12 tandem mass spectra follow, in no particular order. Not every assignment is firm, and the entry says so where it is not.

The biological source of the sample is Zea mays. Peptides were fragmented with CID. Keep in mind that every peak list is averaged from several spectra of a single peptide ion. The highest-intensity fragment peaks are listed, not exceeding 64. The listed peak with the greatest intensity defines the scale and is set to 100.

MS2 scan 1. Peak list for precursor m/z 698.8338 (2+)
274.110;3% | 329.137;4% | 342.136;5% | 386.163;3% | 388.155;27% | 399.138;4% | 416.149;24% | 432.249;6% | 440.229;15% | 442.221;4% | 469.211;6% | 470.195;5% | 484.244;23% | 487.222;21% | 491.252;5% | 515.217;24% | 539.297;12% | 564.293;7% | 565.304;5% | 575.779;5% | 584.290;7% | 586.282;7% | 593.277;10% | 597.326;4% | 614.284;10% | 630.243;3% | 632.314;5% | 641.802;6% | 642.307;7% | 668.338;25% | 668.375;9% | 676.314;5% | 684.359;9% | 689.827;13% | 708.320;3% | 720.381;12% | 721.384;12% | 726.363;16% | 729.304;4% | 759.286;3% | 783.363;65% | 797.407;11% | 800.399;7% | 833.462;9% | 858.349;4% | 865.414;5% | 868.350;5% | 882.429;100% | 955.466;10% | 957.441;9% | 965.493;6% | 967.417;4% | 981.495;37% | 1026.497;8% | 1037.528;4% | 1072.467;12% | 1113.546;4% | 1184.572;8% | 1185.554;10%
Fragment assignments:
440.229	y_3
539.297	y_4
668.338	y_5
783.363	y_6
882.429	y_7
981.495	y_8
491.252	y_8^2+
584.290	y_9^2+
641.802	y_10^2+
416.149	b_4
515.217	b_5
614.284	b_6
729.304	b_7
858.349	b_8
575.779	y_9-17^2+
388.155	a_4
487.222	a_5
586.282	a_6
642.307	y_10^2+ 13C
Proposed peptide: GGDWVVDEVHQR
Probability correct: 0.99
Modifications: none
Chemical formula: C60H89N19O20
Monoisotopic mass: 1395.6531 Da
Share of listed intensity explained: 58%

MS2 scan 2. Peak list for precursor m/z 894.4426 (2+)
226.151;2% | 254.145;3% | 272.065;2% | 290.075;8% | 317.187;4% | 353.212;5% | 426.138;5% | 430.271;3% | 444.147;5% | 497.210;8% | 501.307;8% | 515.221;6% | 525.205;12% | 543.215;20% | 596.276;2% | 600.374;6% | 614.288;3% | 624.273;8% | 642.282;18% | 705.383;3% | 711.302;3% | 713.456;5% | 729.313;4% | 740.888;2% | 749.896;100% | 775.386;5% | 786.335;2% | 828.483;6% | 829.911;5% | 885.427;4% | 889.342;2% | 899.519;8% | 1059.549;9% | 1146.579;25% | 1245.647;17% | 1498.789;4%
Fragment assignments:
317.187	y_3
430.271	y_4
501.307	y_5
600.374	y_6
713.456	y_7
828.483	y_8
899.519	y_9
1059.549	y_10
1146.579	y_11
1245.647	y_12
1498.789	y_15
749.896	y_15^2+
829.911	y_16^2+
290.075	b_2
444.147	b_4
543.215	b_5
642.282	b_6
729.313	b_7
889.342	b_8
740.888	y_15-18^2+
272.065	b_2-18
426.138	b_4-18
525.205	b_5-18
624.273	b_6-18
711.302	b_7-18
515.221	a_5
614.288	a_6
885.427	p-18^2+
254.145	internal PGV
353.212	internal PGVV
Proposed peptide: EC[+57.0215]PGVVSC[+57.0215]ADIVALAAR
Probability correct: 0.99
Modifications: carbamidomethylation on C2 and carbamidomethylation on C8
Chemical formula: C74H126N22O25S2
Monoisotopic mass: 1786.8706 Da
Share of listed intensity explained: 93%

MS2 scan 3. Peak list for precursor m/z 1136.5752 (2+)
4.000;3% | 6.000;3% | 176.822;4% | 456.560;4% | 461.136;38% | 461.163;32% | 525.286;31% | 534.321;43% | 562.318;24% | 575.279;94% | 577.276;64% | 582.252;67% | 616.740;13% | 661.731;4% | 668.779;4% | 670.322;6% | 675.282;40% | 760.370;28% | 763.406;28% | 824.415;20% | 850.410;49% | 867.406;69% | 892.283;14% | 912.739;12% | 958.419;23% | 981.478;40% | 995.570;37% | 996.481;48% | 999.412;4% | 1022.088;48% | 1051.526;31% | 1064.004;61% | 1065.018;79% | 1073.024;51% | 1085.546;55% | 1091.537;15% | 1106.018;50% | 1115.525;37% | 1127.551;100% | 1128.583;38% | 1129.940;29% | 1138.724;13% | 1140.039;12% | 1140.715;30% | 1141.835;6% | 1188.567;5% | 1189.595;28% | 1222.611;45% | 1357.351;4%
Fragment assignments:
575.279	y_5
562.318	b_5
1085.546	b_10
1222.611	b_11
534.321	a_5
1127.551	p-18^2+
Proposed peptide: FLTTVAESVHHALFGSPEAMK
Probability correct: 0.60

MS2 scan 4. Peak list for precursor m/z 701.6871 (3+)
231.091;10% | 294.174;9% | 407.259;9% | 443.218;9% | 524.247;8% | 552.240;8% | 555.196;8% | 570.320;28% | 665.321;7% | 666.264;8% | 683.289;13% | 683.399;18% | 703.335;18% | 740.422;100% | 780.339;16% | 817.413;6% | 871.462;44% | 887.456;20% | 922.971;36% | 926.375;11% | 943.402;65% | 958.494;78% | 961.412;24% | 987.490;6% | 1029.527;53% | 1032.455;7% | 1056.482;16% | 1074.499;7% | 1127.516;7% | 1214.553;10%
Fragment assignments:
294.174	y_2
407.259	y_3
570.320	y_4
683.399	y_5
740.422	y_6
871.462	y_7
958.494	y_8
1029.527	y_9
887.456	y_15^2+
922.971	y_16^2+
987.490	y_17^2+
961.412	b_8
1074.499	b_9
555.196	b_5-18
683.289	b_6-18
780.339	b_7-18
943.402	b_8-18
1056.482	b_9-18
1127.516	b_10-18
1214.553	b_11-18
231.091	a_2
443.218	internal AENK
Proposed peptide: EEAENKPYIASMGIYIFK
Probability correct: 0.99
Modifications: none
Chemical formula: C97H147N21O29S
Monoisotopic mass: 2102.0394 Da
Share of listed intensity explained: 89%

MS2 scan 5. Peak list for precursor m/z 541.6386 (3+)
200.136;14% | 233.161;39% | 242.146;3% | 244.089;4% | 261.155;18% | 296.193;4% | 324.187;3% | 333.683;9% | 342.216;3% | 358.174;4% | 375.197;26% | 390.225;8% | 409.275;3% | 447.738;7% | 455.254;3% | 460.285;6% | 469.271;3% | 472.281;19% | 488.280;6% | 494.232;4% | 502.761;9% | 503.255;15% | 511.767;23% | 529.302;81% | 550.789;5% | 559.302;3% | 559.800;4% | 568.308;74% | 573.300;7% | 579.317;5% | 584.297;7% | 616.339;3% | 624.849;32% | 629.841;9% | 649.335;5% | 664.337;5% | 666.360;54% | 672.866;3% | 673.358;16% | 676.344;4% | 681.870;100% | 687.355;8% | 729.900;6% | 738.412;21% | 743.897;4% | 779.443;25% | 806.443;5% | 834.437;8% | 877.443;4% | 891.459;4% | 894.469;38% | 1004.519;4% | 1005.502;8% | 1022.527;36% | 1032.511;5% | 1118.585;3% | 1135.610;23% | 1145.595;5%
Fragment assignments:
472.281	y_4
529.302	y_5
666.360	y_6
333.683	y_6^2+
779.443	y_7
390.225	y_7^2+
894.469	y_8
447.738	y_8^2+
1022.527	y_9
511.767	y_9^2+
1135.610	y_10
568.308	y_10^2+
681.870	y_12^2+
738.412	y_13^2+
261.155	b_2
375.197	b_3
488.280	b_4
455.254	y_4-17
649.335	y_6-17
877.443	y_8-17
1004.519	y_9-18
1005.502	y_9-17
502.761	y_9-18^2+
503.255	y_9-17^2+
1118.585	y_10-17
559.302	y_10-18^2+
559.800	y_10-17^2+
672.866	y_12-18^2+
673.358	y_12-17^2+
729.900	y_13-17^2+
358.174	b_3-17
233.161	a_2
460.285	a_4
242.146	internal LQ
244.089	internal QD
469.271	internal NILQ
494.232	internal QDLH
Proposed peptide: FLNILQDLHGPSLR
Probability correct: 0.99
Modifications: none
Chemical formula: C74H119N21O20
Monoisotopic mass: 1621.8940 Da
Share of listed intensity explained: 83%

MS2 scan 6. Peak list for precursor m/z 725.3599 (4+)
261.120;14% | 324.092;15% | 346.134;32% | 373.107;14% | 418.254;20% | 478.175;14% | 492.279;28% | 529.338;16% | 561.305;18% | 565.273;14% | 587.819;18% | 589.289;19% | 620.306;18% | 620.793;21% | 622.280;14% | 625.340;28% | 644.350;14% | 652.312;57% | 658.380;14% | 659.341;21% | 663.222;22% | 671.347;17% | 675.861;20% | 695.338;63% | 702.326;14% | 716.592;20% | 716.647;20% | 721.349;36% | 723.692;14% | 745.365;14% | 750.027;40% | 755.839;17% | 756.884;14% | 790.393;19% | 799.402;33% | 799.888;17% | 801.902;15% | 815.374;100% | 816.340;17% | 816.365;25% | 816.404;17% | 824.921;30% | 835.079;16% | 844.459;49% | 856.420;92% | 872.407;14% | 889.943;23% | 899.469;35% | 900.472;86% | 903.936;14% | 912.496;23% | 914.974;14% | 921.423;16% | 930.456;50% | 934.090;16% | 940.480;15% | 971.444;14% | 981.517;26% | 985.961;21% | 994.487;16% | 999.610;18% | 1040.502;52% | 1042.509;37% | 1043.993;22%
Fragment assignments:
529.338	y_4
658.380	y_5
844.459	y_6
981.517	y_7
799.402	y_13^2+
856.420	y_14^2+
620.306	y_15^3+
1042.509	y_18^2+
695.338	y_18^3+
652.312	b_6
815.374	b_7
587.819	y_9-17^2+
790.393	y_13-18^2+
478.175	internal C[+57.0215]YPG
816.365	b_7 13C
Proposed peptide: GAHLLC[+57.0215]YPGAFNM[+15.9949]TTGPLHWELLQR
Probability correct: 0.90
Modifications: carbamidomethylation on C6 and oxidation on M13
Chemical formula: C131H196N36O35S2
Monoisotopic mass: 2897.4105 Da
Share of listed intensity explained: 35%

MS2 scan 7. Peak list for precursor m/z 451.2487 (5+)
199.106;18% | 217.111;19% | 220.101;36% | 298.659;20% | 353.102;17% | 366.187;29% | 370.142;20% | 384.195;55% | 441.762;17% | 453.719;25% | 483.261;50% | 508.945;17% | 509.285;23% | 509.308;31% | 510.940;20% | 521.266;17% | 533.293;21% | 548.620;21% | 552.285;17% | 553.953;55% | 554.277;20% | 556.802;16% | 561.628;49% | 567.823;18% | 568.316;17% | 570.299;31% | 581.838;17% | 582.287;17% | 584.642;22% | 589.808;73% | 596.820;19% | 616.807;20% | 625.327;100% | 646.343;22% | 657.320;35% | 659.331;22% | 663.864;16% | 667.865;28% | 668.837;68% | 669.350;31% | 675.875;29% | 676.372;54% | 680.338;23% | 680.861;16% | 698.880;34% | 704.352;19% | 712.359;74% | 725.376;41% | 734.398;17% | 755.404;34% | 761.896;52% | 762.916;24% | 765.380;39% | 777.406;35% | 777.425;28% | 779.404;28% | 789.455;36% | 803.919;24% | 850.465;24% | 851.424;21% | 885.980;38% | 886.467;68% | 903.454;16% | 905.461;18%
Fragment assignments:
734.398	y_13^2+
762.916	y_14^2+
508.945	y_14^3+
561.628	y_16^3+
669.350	y_19^3+
384.195	b_3
483.261	b_4
570.299	b_5
657.320	b_6
217.111	y_2-17
712.359	y_7-17
675.875	y_12-18^2+
366.187	b_3-18
552.285	b_5-18
509.285	y_14^3+ 13C
Proposed peptide: FVHVSSAGVTRPERPGLDLSK
Probability correct: 0.90
Modifications: none
Chemical formula: C99H162N30O30
Monoisotopic mass: 2251.2073 Da
Share of listed intensity explained: 25%

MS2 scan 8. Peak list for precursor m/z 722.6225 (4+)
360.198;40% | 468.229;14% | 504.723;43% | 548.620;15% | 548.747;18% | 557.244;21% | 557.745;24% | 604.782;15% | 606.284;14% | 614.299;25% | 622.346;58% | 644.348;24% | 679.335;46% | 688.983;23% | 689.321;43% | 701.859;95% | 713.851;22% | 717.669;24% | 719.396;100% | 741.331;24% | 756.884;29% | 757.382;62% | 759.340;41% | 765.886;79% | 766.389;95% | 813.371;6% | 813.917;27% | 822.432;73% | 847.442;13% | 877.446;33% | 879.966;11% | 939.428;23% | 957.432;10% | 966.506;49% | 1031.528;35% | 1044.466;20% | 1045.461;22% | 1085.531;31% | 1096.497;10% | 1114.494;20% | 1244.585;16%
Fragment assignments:
622.346	y_6
719.396	y_7
360.198	y_7^2+
847.442	y_8
1031.528	y_10
644.348	y_12^2+
701.859	y_13^2+
765.886	y_14^2+
822.432	y_15^2+
548.620	y_15^3+
877.446	y_25^3+
759.340	b_7
957.432	b_9
1044.466	b_10
1244.585	b_12
679.335	b_13^2+
756.884	y_14-18^2+
757.382	y_14-17^2+
813.917	y_15-17^2+
741.331	b_7-18
939.428	b_9-18
557.244	b_11-18^2+
557.745	b_11-17^2+
766.389	y_14^2+ 13C
1045.461	b_10 13C
Proposed peptide: EKPSTDTPTSSLLQN[+0.9840]QKPSQPPPPPSK
Probability correct: 0.80
Close rivals: EKPSTDTPTSSLLQNQ[+0.9840]KPSQPPPPPSK 0.10

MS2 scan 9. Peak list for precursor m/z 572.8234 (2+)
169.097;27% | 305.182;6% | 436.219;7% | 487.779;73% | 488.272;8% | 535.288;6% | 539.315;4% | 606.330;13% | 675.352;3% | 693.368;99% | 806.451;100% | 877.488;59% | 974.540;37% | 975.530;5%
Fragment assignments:
305.182	y_3
436.219	y_4
535.288	y_5
606.330	y_6
693.368	y_7
806.451	y_8
877.488	y_9
974.540	y_10
487.779	y_10^2+
539.315	b_6
675.352	y_7-18
169.097	internal PA
975.530	y_10 13C
Proposed peptide: GIPAISAVMGTK
Probability correct: 0.99
Modifications: none
Chemical formula: C50H89N13O15S
Monoisotopic mass: 1143.6322 Da
Share of listed intensity explained: 98%

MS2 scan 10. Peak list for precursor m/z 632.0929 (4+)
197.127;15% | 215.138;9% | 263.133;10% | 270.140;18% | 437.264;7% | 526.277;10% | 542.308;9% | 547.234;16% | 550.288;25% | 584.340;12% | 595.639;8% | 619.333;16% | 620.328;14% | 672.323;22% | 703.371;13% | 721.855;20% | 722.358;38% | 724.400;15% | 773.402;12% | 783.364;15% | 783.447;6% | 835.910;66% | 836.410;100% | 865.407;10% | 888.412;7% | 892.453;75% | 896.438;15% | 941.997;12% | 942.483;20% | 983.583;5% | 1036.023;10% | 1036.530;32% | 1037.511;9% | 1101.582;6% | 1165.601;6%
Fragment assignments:
197.127	y_3^2+
619.333	y_5
550.288	y_9^2+
672.323	y_11^2+
721.855	y_12^2+
835.910	y_14^2+
892.453	y_15^2+
941.997	y_16^2+
1036.023	y_18^2+
542.308	b_5
437.264	b_4-18
724.400	b_7-18
773.402	b_14-18^2+
215.138	a_2
836.410	y_14^2+ 13C
942.483	y_16^2+ 13C
Proposed peptide: EILVSTVIDLVEDHQSKPEVFK
Probability correct: 0.90
Modifications: none
Chemical formula: C114H185N27O37
Monoisotopic mass: 2524.3425 Da
Share of listed intensity explained: 63%

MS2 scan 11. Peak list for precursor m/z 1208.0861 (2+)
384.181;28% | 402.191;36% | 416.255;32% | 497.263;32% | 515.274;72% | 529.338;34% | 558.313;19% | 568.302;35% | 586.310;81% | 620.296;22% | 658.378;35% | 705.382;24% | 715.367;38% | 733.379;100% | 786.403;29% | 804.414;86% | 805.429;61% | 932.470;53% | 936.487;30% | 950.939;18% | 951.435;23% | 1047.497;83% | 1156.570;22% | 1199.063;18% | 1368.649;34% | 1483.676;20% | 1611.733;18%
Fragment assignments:
416.255	y_3
529.338	y_4
658.378	y_5
936.487	y_7
1156.570	y_9
1368.649	y_11
1483.676	y_12
1611.733	y_13
950.939	y_16^2+
402.191	b_5
515.274	b_6
586.310	b_7
733.379	b_8
804.414	b_9
932.470	b_10
1047.497	b_11
384.181	b_5-18
497.263	b_6-18
568.302	b_7-18
715.367	b_8-18
786.403	b_9-18
558.313	a_7
705.382	a_8
1199.063	p-18^2+
805.429	b_9 13C
951.435	y_16^2+ 13C
Proposed peptide: GGSTVIAFAQDPDGYMFELIQR
Probability correct: 0.99
Modifications: none
Chemical formula: C108H163N27O34S
Monoisotopic mass: 2414.1576 Da
Share of listed intensity explained: 98%

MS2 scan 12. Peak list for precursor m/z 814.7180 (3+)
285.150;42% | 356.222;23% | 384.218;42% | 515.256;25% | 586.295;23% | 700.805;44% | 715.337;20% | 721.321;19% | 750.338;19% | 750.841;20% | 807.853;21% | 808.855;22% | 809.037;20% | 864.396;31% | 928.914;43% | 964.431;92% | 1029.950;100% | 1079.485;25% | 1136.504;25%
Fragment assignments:
700.805	y_13^2+
750.338	y_14^2+
807.853	y_15^2+
864.396	y_16^2+
928.914	y_17^2+
964.431	y_18^2+
1029.950	y_19^2+
1079.485	y_20^2+
1136.504	y_21^2+
285.150	b_3
384.218	b_4
515.256	b_5
586.295	b_6
715.337	b_7
356.222	a_4
809.037	p-17^3+
750.841	y_14^2+ 13C
Proposed peptide: GINVMAEIDVPGHAESWGN[+0.9840]GYPK
Probability correct: 0.90
Modifications: deamidation on N19
Chemical formula: C108H160N28O35S
Monoisotopic mass: 2441.1322 Da
Share of listed intensity explained: 94%